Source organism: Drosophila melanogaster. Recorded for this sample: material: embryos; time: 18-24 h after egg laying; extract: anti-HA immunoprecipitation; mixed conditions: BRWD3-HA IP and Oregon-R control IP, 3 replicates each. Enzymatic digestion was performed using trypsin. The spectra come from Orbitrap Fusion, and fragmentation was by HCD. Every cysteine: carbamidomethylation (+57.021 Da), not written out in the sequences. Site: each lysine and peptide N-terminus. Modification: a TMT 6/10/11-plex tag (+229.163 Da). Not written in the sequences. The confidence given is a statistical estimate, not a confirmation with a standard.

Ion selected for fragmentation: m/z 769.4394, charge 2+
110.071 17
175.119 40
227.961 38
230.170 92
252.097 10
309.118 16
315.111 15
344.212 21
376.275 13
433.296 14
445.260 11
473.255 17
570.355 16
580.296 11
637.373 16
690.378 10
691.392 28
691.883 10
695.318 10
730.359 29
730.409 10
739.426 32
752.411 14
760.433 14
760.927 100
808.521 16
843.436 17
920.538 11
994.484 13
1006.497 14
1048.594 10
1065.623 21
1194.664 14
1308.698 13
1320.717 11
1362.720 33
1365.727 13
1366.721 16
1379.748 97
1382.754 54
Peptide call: NEQELYKR
Probability: 99%
Other contenders: none close
PTMs: only the fixed ones | Mass error: -1.5 ppm | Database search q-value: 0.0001 | From protein: Myosin heavy chain 95F (jar, Q01989) | Protein positions: 491-498 | Protein's organism: Drosophila melanogaster | Neutral mass: 1536.864 Da | Residues whose order the peaks leave open: Q3-E4
Labelled peaks:
mz,ion
175.119,y1
808.521,y4
1065.623,y6
1194.664,y7
344.212,b1
473.255,b2
730.359,b4
843.436,b5
1006.497,b6
920.538,y5-NH3
1048.594,y6-NH3
445.260,a2
760.433,precursor-H2O++
760.927,precursor-NH3++
230.170,cleaved tag